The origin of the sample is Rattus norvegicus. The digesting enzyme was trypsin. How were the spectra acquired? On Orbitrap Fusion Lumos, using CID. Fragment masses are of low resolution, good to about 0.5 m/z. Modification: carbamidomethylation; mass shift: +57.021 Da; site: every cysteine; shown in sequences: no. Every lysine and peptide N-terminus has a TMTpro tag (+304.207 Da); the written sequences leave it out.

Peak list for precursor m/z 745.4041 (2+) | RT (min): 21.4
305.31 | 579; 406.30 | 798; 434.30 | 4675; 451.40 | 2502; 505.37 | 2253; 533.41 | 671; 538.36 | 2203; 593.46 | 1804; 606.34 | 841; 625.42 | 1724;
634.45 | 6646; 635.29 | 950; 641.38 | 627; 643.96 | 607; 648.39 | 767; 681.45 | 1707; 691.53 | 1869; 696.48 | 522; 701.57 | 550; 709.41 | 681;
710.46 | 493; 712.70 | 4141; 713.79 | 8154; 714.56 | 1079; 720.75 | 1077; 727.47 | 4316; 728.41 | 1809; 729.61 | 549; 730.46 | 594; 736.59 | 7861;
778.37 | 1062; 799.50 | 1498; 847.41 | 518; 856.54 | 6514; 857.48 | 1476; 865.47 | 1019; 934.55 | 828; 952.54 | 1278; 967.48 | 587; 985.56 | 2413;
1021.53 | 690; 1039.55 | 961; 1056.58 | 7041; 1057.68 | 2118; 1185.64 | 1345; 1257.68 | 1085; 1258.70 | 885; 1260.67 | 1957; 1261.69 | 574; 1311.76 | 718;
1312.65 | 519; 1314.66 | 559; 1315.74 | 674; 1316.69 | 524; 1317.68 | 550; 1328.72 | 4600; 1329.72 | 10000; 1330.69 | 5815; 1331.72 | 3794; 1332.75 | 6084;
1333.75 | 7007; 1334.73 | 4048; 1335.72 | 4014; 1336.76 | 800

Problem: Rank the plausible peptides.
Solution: EAEGSSSSK - 99%

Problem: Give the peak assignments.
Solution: y1 at 451.40 | y2 at 538.36 | y3 at 625.42 | y5 at 799.50 | y6 at 856.54 | y7 at 985.56 | y8 at 1056.58 | b1 at 434.30 | b2 at 505.37 | b3 at 634.45 | b4 at 691.53 | b5 at 778.37 | b6 at 865.47 | b7 at 952.54 | b8 at 1039.55 | y7-H2O at 967.48 | b6-H2O at 847.41 | b7-H2O at 934.55 | b8-H2O at 1021.53 | a1 at 406.30 | a3 at 606.34 | prec-H2O++ at 736.59 | b3 M+1 at 635.29 | y6 M+1 at 857.48 | y8 M+1 at 1057.68

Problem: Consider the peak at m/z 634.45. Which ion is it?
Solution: That's b3 at m/z 634.45, in other words the first 3 residues (EAE), charge 1+.